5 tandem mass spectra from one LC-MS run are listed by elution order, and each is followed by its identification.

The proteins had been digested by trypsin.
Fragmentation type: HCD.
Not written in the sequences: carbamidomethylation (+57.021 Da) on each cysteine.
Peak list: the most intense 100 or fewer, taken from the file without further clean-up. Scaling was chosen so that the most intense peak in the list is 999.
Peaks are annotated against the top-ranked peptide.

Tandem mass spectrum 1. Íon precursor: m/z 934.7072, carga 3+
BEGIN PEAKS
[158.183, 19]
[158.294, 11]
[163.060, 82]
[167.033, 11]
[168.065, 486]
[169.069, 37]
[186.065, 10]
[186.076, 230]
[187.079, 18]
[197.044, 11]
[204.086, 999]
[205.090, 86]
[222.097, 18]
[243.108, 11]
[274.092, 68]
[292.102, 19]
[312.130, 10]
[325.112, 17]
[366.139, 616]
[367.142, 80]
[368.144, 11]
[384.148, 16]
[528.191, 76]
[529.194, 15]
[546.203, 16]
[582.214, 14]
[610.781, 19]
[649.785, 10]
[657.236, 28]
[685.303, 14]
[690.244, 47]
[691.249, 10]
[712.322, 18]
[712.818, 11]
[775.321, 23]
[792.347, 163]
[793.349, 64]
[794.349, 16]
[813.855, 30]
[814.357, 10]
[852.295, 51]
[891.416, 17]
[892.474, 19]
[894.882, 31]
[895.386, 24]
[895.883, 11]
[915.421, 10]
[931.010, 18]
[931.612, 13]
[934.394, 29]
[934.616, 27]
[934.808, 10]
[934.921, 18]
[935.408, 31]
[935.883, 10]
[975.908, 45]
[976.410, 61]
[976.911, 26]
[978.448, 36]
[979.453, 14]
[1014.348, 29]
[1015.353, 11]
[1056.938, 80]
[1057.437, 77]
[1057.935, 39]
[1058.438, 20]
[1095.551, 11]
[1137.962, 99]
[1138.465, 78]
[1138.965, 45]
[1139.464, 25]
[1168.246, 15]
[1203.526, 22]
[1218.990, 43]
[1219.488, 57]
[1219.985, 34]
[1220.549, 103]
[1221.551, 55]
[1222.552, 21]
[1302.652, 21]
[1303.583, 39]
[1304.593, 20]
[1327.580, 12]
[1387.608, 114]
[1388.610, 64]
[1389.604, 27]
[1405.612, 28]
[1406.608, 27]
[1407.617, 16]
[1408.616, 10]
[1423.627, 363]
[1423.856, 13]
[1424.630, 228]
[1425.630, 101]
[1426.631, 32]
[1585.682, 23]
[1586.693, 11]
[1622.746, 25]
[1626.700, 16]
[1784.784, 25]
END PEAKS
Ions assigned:
582.214  y4
792.347  y6 +PL
891.416  y7 +V
978.448  y8 +S
243.108  b2 +NQ
775.321  y6-NH3
312.130  b3-H2O
168.065  HexNAc-2H2O oxonium
186.076  HexNAc-H2O oxonium
204.086  HexNAc oxonium
366.139  HexHexNAc oxonium
528.191  Hex2HexNAc oxonium
610.781  Y0++
712.322  Y1++
813.855  Y2++
894.882  Y3++
975.908  Y4++
1056.938  Y5++
1220.549  Y0
1423.627  Y1
1626.700  Y2
169.069  HexNAc-2H2O oxonium 13C
187.079  HexNAc-H2O oxonium 13C
205.090  HexNAc oxonium 13C
367.142  HexHexNAc oxonium 13C
368.144  HexHexNAc oxonium 13C2
529.194  Hex2HexNAc oxonium 13C
712.818  Y1++ 13C
793.349  y6 13C
794.349  y6 13C2
814.357  Y2++ 13C
895.386  Y3++ 13C
895.883  Y3++ 13C2
976.410  Y4++ 13C
976.911  Y4++ 13C2
979.453  y8 13C
1057.437  Y5++ 13C
1057.935  Y5++ 13C2
1058.438  Y5++ 13C3
1221.551  Y0 13C
1222.552  Y0 13C2
1424.630  Y1 13C
1425.630  Y1 13C2
1426.631  Y1 13C3
Candidate: NQSVPLSCCR, glycosylated (about 1582 Da of glycan, composition uncertain)
Probability correct: 0.90
Measured neutral mass: 2801.100 Da

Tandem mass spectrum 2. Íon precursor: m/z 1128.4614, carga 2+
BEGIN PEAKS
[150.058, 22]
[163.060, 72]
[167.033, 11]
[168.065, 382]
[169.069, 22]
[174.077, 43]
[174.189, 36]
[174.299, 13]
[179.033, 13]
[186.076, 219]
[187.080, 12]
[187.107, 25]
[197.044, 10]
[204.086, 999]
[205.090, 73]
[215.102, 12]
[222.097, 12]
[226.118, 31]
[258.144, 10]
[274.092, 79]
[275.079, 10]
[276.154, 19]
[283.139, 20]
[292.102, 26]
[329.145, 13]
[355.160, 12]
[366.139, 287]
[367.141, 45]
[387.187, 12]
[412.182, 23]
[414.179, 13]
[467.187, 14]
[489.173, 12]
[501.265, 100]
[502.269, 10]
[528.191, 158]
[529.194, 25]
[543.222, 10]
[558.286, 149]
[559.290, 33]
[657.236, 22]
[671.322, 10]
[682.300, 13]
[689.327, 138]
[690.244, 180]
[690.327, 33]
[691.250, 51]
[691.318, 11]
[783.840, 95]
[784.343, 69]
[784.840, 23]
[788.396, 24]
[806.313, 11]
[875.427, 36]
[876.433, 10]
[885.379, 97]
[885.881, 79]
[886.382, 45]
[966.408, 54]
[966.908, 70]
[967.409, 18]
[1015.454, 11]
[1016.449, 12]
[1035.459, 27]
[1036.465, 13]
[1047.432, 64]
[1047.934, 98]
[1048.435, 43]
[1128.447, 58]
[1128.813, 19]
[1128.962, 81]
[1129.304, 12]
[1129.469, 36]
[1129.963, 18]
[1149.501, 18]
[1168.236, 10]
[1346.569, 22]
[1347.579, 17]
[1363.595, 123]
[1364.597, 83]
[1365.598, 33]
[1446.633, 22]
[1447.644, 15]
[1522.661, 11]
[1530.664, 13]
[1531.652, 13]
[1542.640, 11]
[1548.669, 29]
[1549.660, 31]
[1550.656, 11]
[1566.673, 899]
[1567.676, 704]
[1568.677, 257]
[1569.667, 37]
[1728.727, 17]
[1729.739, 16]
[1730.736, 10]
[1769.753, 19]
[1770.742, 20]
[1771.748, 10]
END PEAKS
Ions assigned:
276.154  y2 +EK
501.265  y4 +PQ
558.286  y5 +G
689.327  y6 +M
788.396  y7 +V
875.427  y8 +S
1035.459  y9 +C
1149.501  y10 +N
215.102  b2 +DV
329.145  b3 +N
489.173  b4 +C
806.313  b7 +SVM
258.144  y2-H2O
387.187  y3-NH3
671.322  y6-H2O
187.107  a2
168.065  HexNAc-2H2O oxonium
186.076  HexNAc-H2O oxonium
204.086  HexNAc oxonium
366.139  HexHexNAc oxonium
528.191  Hex2HexNAc oxonium
682.300  Y0++
783.840  Y1++
885.379  Y2++
966.408  Y3++
1047.432  Y4++
1363.595  Y0
1566.673  Y1
1769.753  Y2
226.118  int(PQ)
275.079  int(NC)
283.139  int(GPQ)
355.160  int(PQE)
412.182  int(GPQE)
414.179  int(MGPQ)
169.069  HexNAc-2H2O oxonium 13C
187.080  HexNAc-H2O oxonium 13C
205.090  HexNAc oxonium 13C
367.141  HexHexNAc oxonium 13C
502.269  y4 13C
529.194  Hex2HexNAc oxonium 13C
559.290  y5 13C
690.327  y6 13C
784.343  Y1++ 13C
784.840  Y1++ 13C2
876.433  y8 13C
885.881  Y2++ 13C
886.382  Y2++ 13C2
966.908  Y3++ 13C
967.409  Y3++ 13C2
1036.465  y9 13C
1047.934  Y4++ 13C
1048.435  Y4++ 13C2
1364.597  Y0 13C
1365.598  Y0 13C2
1567.676  Y1 13C
1568.677  Y1 13C2
1569.667  Y1 13C3
1770.742  Y2 13C
1771.748  Y2 13C2
Candidate: DVNCSVMGPQEK plus an N-glycan near 892 Da; its composition is open
Probability correct: 0.90
Measured neutral mass: 2254.908 Da

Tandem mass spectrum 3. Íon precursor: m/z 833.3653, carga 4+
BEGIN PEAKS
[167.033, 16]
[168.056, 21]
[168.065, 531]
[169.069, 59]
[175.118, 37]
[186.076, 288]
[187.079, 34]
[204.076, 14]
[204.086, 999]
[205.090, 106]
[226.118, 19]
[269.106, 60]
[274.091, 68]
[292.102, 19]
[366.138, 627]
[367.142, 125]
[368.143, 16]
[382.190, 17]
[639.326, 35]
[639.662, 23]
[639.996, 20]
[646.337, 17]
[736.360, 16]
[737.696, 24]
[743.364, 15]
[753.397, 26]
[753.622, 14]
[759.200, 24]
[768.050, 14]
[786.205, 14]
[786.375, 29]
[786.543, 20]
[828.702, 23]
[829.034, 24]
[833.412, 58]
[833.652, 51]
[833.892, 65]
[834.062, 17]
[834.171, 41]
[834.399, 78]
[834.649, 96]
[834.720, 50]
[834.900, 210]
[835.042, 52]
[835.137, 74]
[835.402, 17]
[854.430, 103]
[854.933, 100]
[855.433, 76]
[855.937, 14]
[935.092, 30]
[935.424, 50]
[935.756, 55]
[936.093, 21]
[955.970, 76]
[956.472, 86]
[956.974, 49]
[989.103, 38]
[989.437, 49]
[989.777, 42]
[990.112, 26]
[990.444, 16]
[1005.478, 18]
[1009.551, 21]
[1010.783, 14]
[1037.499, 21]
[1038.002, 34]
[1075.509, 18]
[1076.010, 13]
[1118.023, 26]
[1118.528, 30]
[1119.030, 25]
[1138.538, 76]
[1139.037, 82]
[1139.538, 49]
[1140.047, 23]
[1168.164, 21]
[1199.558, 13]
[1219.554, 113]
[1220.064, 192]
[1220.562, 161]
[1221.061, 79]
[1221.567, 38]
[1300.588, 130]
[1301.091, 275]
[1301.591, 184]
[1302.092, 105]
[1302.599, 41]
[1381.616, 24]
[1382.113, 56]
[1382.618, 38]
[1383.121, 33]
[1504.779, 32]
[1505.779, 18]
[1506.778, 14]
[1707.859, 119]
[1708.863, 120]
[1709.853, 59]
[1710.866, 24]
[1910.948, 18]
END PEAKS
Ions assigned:
175.118  y1 +R
1009.551  y9
269.106  b2 +MH
382.190  b3 +L
168.065  HexNAc-2H2O oxonium
186.076  HexNAc-H2O oxonium
204.086  HexNAc oxonium
366.138  HexHexNAc oxonium
854.430  Y1++
955.970  Y2++
1118.023  Y4++
1504.779  Y0
1707.859  Y1
1910.948  Y2
169.069  HexNAc-2H2O oxonium 13C
187.079  HexNAc-H2O oxonium 13C
205.090  HexNAc oxonium 13C
367.142  HexHexNAc oxonium 13C
368.143  HexHexNAc oxonium 13C2
854.933  Y1++ 13C
855.433  Y1++ 13C2
855.937  Y1++ 13C3
956.472  Y2++ 13C
956.974  Y2++ 13C2
1118.528  Y4++ 13C
1119.030  Y4++ 13C2
1505.779  Y0 13C
1506.778  Y0 13C2
1708.863  Y1 13C
1709.853  Y1 13C2
1710.866  Y1 13C3
Candidate: MHLNGSNVQVLHR plus an N-glycan near 1826 Da; its composition is open
Probability correct: 0.90
Measured neutral mass: 3329.432 Da

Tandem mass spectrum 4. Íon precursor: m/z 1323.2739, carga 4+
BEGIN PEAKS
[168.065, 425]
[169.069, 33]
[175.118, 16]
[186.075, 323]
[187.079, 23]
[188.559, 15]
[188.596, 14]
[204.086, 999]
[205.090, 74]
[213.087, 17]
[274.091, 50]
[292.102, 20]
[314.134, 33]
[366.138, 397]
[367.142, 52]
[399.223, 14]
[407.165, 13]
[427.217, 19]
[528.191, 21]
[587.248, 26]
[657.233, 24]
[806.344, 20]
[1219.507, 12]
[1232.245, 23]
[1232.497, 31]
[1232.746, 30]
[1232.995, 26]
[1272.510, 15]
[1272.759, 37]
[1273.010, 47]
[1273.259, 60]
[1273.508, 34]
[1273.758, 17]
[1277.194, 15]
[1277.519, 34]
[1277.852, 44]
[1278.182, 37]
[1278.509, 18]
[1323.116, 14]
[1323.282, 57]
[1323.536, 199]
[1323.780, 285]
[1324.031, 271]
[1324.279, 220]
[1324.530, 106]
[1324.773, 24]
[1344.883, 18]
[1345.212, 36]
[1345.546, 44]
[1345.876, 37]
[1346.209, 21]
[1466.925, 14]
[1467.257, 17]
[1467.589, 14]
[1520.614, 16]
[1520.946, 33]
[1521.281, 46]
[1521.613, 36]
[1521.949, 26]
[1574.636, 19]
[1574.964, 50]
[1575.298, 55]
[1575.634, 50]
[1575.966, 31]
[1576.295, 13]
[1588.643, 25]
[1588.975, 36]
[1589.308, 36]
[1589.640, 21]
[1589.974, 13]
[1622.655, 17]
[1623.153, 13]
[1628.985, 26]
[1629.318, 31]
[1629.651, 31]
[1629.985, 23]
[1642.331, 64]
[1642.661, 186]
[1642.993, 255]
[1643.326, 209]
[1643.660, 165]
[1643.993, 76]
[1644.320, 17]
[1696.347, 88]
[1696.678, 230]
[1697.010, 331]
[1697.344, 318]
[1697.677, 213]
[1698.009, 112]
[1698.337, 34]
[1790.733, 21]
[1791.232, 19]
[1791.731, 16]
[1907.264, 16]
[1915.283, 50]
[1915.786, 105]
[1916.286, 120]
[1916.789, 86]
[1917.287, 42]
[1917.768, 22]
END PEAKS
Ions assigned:
175.118  y1 +R
1520.614  y23++
314.134  b3 +TPD
427.217  b4 +L
587.248  b5 +C
1219.507  b10
399.223  a4
168.065  HexNAc-2H2O oxonium
186.075  HexNAc-H2O oxonium
204.086  HexNAc oxonium
366.138  HexHexNAc oxonium
528.191  Hex2HexNAc oxonium
1277.194  Y1+++
1344.883  Y2+++
1915.283  Y1++
213.087  int(PD)
169.069  HexNAc-2H2O oxonium 13C
187.079  HexNAc-H2O oxonium 13C
205.090  HexNAc oxonium 13C
367.142  HexHexNAc oxonium 13C
1277.519  Y1+++ 13C
1277.852  Y1+++ 13C2
1278.182  Y1+++ 13C3
1345.212  Y2+++ 13C
1345.546  Y2+++ 13C2
1345.876  Y2+++ 13C3
1915.786  Y1++ 13C
1916.286  Y1++ 13C2
1916.789  Y1++ 13C3
Candidate: TPDLCPIFCDYYNPPHECEWHYEPCGNR, glycosylated (about 1664 Da of glycan, composition uncertain)
Probability correct: 0.90
Measured neutral mass: 5289.066 Da

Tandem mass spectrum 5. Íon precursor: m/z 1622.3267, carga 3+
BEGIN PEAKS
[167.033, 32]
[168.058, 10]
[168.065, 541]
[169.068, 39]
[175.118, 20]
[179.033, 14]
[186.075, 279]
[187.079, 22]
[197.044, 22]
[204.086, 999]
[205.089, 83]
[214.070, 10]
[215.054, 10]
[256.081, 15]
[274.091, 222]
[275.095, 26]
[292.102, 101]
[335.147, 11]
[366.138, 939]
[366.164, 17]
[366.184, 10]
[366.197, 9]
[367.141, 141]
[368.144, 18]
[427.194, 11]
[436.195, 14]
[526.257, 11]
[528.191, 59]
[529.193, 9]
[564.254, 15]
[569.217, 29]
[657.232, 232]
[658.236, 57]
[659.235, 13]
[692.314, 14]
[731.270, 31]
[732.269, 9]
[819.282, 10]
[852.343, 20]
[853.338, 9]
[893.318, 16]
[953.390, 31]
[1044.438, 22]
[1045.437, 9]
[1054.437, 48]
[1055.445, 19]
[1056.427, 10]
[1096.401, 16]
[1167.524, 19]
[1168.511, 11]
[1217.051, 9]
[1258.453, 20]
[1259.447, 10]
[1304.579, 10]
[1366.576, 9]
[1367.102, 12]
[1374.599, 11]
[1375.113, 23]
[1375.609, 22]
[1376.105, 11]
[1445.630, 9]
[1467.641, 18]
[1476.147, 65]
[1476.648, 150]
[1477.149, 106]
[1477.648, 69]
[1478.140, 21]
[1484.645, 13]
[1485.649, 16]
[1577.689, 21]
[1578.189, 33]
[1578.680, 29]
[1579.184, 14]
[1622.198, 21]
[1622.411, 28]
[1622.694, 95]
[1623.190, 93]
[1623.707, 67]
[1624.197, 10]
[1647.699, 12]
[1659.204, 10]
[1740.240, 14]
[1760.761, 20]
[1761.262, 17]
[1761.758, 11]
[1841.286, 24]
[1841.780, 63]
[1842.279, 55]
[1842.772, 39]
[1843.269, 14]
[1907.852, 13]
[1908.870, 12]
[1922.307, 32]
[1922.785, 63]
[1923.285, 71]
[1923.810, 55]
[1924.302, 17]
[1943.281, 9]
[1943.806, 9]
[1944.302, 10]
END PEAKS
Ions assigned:
175.118  y1 +R
335.147  y2 +C
436.195  y3 +T
564.254  y4 +Q
692.314  y5 +Q
852.343  y6 +C
953.390  y7 +T
1054.437  y8 +T
1167.524  y9 +L
1044.438  b10
1304.579  b12 +FL
1467.641  b13 +Y
168.065  HexNAc-2H2O oxonium
186.075  HexNAc-H2O oxonium
204.086  HexNAc oxonium
274.091  NeuAc-H2O oxonium
292.102  NeuAc oxonium
366.138  HexHexNAc oxonium
528.191  Hex2HexNAc oxonium
657.232  HexHexNAcNeuAc oxonium
1374.599  Y0++
1476.147  Y1++
1577.689  Y2++
427.194  int(PNSQ)
526.257  int(PNSQV)
169.068  HexNAc-2H2O oxonium 13C
187.079  HexNAc-H2O oxonium 13C
205.089  HexNAc oxonium 13C
275.095  NeuAc-H2O oxonium 13C
529.193  Hex2HexNAc oxonium 13C
658.236  HexHexNAcNeuAc oxonium 13C
659.235  HexHexNAcNeuAc oxonium 13C2
1045.437  b10 13C
1055.445  y8 13C
1375.113  Y0++ 13C
1375.609  Y0++ 13C2
1376.105  Y0++ 13C3
1476.648  Y1++ 13C
1477.149  Y1++ 13C2
1477.648  Y1++ 13C3
1578.189  Y2++ 13C
1578.680  Y2++ 13C2
1579.184  Y2++ 13C3
Candidate: DVGSCPNSQVFLYN[Glycan:HexNAc5Hex5NeuAc1]LTTCQQTCR
Probability correct: 0.90
Precursor mass error: -1.7 ppm
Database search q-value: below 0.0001
Measured neutral mass: 4863.958 Da